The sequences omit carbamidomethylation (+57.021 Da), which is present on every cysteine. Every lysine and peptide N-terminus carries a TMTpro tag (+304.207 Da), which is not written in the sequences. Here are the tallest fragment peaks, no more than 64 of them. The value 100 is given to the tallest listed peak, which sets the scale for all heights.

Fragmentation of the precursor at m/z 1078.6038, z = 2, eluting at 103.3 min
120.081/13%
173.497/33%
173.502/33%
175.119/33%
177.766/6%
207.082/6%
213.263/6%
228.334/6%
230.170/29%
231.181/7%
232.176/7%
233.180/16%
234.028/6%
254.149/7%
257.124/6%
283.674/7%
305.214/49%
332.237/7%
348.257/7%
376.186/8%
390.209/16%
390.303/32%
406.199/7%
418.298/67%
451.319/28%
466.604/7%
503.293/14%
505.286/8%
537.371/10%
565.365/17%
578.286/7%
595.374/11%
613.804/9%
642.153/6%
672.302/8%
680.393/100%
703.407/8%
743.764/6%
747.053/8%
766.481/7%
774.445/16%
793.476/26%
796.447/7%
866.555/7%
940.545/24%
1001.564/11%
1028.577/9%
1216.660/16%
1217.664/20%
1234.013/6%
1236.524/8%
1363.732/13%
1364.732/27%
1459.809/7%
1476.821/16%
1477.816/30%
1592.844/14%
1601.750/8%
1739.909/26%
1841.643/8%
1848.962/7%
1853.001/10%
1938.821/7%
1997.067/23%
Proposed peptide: LFDIFSQQVATVIQSR
Confidence: almost certain
Elemental formula: C92[13C]7H159N23[15N]2O28
Monoisotopic mass: 2155.1962 Da
Mass error: -1.5 ppm
Intensity explained: 51%
Bonds covered: 11 of 15
Protein: Vacuolar protein sorting-associated protein 35 (Vps35, A0A8I6AI89)
Protein positions: 324-339
Residues whose order the peaks leave open: S6-Q7, Q8-V9, T11-V12, Q14-S15
Assignments: y1 (175.119); y3 (390.209); y4 (503.293); y6 (703.407); y7 (774.445); y9 (1001.564); y11 (1216.660); y12 (1363.732); y13 (1476.821); b1 (418.298); b2 (565.365); b3 (680.393); b4 (793.476); b5 (940.545); a1 (390.303); a2 (537.371); internal-QQ (257.124); internal-FDI (376.186); imm F (120.081); intact tag (305.214); y11 M+1 (1217.664)

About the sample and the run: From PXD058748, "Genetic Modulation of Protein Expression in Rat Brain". Organism of origin: Rattus norvegicus. Sample conditions: material: whole brain. Protein cleavage by trypsin. Fragmentation was carried out by HCD, with Orbitrap Fusion as the instrument.